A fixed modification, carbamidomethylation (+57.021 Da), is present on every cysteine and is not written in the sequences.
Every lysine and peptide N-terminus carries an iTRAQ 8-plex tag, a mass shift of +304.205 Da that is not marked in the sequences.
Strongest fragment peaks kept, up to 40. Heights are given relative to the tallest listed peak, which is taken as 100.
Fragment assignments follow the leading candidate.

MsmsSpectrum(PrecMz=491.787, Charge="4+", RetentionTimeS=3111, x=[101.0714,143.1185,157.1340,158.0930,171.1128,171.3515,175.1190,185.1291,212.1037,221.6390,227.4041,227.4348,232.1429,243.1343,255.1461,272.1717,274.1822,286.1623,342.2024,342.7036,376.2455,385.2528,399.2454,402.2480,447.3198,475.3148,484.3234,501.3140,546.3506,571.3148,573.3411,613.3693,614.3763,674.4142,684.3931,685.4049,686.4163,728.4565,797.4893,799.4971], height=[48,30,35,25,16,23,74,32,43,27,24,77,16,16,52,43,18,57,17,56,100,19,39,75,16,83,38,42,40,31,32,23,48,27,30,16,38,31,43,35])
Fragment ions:
175.12  y1 +R
232.14  y2 +G
402.25  y4 +AV
501.31  y5 +V
221.64  b1++ +H
571.31  b2 +E
286.16  b2++
684.39  b3 +L
342.70  b3++
797.49  b4 +L
399.25  b4++
158.09  y1-NH3
Putative peptide: HELLPNLNDLVAVGR, almost certain, 99%
Formula: C80[13C]7H146N25[15N]O25
Monoisotopic mass: 1963.1158 Da
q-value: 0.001

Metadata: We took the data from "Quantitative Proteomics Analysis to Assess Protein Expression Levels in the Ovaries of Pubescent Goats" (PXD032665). The sample was obtained from Capra hircus. The sample: strain: Anhui white goat; material: ovary; itraq mix: prepubertal and pubertal ovaries. Digestion was done with trypsin. Spectra from Q Exactive HF.